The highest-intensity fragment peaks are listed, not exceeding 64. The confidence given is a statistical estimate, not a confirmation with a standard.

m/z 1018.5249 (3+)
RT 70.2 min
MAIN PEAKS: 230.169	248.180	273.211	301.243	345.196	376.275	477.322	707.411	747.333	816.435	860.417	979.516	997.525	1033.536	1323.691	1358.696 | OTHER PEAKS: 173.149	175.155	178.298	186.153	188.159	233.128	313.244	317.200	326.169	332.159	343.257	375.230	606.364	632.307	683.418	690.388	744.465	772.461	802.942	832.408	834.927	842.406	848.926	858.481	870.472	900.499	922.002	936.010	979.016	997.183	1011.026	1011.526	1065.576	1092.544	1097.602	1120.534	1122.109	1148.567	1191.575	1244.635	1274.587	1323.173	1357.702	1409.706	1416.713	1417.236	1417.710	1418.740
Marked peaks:
| m/z | ion |
|---|---|
| 230.169 | intact tag |
| 345.196 | b1+ |
| 747.333 | b5+ |
| 1358.696 | y9+ |
| 376.275 | y1+ |
| 1033.536 | y6+ |
| 477.322 | y2+ |
| 860.417 | b6+ |
| 707.411 | y4+ |
| 870.472 | y5+ |
| 606.364 | y3+ |
| 1148.567 | y7+ |
| 858.481 | y10++ |
| 1120.534 | b8+ |
| 326.169 | DLP internal |
| 1191.575 | b9+ |
| 997.183 | prec-CH4SO+++ |
| 632.307 | b4+ |
| 317.200 | a1+ |
| 1092.544 | b15++ |
| 842.406 | b6-H2O+ |
| 332.159 | PYA internal |
| 690.388 | y4-NH3+ |
Peptide candidates:
- (tmt)-N(deam)GTEDLPYAM(ox)K(tmt)PIDYYTETK(tmt) (confidence 99%)
Modifications: a TMT 6/10/11-plex tag on the N-terminus, deamidation on N1, oxidation on M10, a TMT 6/10/11-plex tag on K11 and a TMT 6/10/11-plex tag on K20
Chemical formula: C129[13C]12H216N25[15N]3O44S
Mass error: -1.0 ppm
Matched intensity: 64%
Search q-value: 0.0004
Measured neutral mass: 3052.553 Da
Residues whose order the peaks leave open: G2-E4, P7-Y8, P12-I13

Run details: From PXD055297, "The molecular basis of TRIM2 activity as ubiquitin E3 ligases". Species in the dataset: Homo sapiens and Mus musculus. Proteins were digested with trypsin. Method used for fragmentation: HCD.